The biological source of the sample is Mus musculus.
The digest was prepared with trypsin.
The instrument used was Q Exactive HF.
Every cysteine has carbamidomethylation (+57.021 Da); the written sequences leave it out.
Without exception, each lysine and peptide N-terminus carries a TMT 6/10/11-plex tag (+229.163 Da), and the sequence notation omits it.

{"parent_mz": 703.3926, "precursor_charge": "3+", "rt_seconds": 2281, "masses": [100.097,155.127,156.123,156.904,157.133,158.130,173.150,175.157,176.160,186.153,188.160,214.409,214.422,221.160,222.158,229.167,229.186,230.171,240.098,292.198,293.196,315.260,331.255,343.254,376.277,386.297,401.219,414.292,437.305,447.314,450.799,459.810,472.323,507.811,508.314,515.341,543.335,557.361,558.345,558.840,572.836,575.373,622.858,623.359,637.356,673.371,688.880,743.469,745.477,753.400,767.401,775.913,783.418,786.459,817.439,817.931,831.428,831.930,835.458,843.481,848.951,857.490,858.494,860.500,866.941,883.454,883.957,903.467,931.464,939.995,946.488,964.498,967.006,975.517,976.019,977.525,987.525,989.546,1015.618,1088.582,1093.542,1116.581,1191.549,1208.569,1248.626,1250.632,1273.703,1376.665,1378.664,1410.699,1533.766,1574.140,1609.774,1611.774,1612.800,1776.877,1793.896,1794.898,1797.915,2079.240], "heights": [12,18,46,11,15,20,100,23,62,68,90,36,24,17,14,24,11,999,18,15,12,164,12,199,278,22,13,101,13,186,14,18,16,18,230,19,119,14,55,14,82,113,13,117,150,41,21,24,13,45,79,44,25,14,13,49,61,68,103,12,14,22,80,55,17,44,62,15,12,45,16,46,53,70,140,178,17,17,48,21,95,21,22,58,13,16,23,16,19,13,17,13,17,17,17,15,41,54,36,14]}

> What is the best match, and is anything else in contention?
LAEKDEEMEQAK - very high, 99%

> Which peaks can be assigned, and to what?
230.171 = cleaved tag, 376.277 = y1, 508.314 = b5++, 343.254 = b1, 447.314 = y2, 315.260 = a1, 637.356 = b7++, 543.335 = b3, 575.373 = y3, 835.458 = y5, 414.292 = b2, 1093.542 = y7, 572.836 = b6++, 767.401 = b9++, 831.930 = b10++ 13C, 883.957 = y11++ 13C, 831.428 = b10++, 1208.569 = y8, 558.345 = y3-NH3, 1015.618 = b5, 964.498 = y6, 883.454 = y11++, 673.371 = int AEKD, 783.418 = y9++, 1273.703 = b7, 1191.549 = y8-NH3, 386.297 = a2, 515.341 = a3, 866.941 = b11++, 946.488 = y6-H2O, 450.799 = b4++, 557.361 = y3-H2O, 817.439 = y5-H2O

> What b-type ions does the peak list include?
b1, b2, b3, b4, b5, b6, b7, b9, b10 and b11.